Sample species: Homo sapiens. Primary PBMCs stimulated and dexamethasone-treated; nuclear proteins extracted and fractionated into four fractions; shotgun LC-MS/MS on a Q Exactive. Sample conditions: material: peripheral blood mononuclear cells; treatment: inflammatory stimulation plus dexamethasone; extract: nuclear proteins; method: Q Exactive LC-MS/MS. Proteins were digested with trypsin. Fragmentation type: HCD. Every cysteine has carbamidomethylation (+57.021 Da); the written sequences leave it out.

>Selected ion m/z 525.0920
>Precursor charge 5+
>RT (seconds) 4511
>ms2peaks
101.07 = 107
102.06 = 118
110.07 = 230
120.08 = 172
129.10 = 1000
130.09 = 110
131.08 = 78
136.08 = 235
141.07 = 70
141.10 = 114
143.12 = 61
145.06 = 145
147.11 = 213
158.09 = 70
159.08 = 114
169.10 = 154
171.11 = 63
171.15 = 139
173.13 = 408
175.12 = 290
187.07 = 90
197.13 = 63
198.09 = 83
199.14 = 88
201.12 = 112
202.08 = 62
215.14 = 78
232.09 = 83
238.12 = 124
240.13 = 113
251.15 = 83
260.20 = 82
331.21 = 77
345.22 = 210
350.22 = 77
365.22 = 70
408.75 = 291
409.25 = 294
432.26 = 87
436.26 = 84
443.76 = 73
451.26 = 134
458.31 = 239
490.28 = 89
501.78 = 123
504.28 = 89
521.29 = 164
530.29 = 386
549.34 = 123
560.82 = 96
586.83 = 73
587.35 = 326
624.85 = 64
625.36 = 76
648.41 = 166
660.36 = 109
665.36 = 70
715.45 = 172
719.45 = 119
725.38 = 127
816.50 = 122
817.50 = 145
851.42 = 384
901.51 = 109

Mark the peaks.
101.07 = imm Q; 102.06 = imm E; 110.07 = imm H; 158.09 = y(1)-NH3+; 175.12 = y(1)+; 345.22 = y(3)+; 451.26 = y(8)++; 458.31 = y(4)+; 501.78 = y(9)++; 504.28 = b(8)++; 521.29 = y(10)-H2O++; 530.29 = y(10)++; 560.82 = b(9)++; 586.83 = y(11)++; 587.35 = y(5)+; 624.85 = b(10)++; 625.36 = b(10)++ isotope; 665.36 = y(18)+++; 715.45 = y(6)+; 725.38 = b(12)++; 901.51 = y(8)+

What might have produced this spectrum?
KLEEKEHLLQSNIGTGEKELGLR (99%)

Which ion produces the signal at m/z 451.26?
m/z 451.26 represents y(8)++, namely the last 8 residues (GEKELGLR), charge 2+.

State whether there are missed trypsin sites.
n = 3; after K1, K5 and K18.